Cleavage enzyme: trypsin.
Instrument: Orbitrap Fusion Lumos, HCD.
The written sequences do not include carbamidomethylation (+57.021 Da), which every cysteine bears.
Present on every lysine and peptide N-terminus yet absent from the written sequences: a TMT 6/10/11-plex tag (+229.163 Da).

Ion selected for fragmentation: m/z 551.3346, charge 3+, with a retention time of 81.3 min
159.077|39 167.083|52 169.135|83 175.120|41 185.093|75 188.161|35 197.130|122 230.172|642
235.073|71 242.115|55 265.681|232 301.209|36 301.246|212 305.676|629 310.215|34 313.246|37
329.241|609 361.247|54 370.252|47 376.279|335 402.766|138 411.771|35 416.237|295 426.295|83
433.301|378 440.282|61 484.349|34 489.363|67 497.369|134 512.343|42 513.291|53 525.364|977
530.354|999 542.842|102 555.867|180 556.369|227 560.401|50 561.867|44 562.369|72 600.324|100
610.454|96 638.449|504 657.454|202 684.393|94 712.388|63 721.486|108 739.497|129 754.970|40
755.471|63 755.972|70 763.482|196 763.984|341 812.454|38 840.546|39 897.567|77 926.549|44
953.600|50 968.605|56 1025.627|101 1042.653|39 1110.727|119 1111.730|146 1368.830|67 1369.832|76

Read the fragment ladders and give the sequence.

At charge 3+, a precursor m/z of 551.3346 gives a neutral mass of 1650.982 Da.

y series, read from the C-terminus, starting from water plus a proton (19.018):
y1 376.279: +357.261 = K(+229.16)
y2 433.301: +57.022 = G
y3 530.354: +97.053 = P
y? 684.393: +154.039 = a gap of unknown composition
y? 812.454: +128.061 = perhaps Q, or A + G (order unknown)
Interval from the last y ion to the full peptide (MH+): 839.54 = a gap of unknown composition

b series, N-terminal end first, starting from the mass of a proton (1.007):
b1 329.241: +328.234 = V with the terminal +229.16
b2 426.295: +97.054 = P
b3 525.364: +99.069 = V
b4 638.449: +113.085 = L/I
b5 739.497: +101.048 = T
b6 840.546: +101.049 = T
b7 897.567: +57.021 = G
b8 968.605: +71.038 = A
b9 1025.627: +57.022 = G

b 1025.627 plus y 530.354 differs from the neutral mass plus two protons by 97.02 = N(-17.03)

Assigned peptide VPVITTGAGN[Ammonia-loss]PGK, theoretical mass 1650.971 Da. Telling L from I takes more than these masses.

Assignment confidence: 90%
Ions assigned: 530.35 is y3, 525.36 is b3, 230.17 is intact tag, 305.68 is y4-NH3²⁺, 329.24 is b1, 638.45 is b4, 433.30 is y2, 376.28 is y1, 265.68 is y3²⁺, 301.25 is a1, 497.37 is a3, 739.50 is b5, 197.13 is int PV, 721.49 is b5-H2O, 1025.63 is b9, 610.45 is a4, 684.39 is y5, 426.30 is b2, 169.14 is int PV-CO, 897.57 is b7, 968.61 is b8, 512.34 is y3-H2O, 840.55 is b6, 159.08 is int TG, 812.45 is y7, 310.22 is int PVI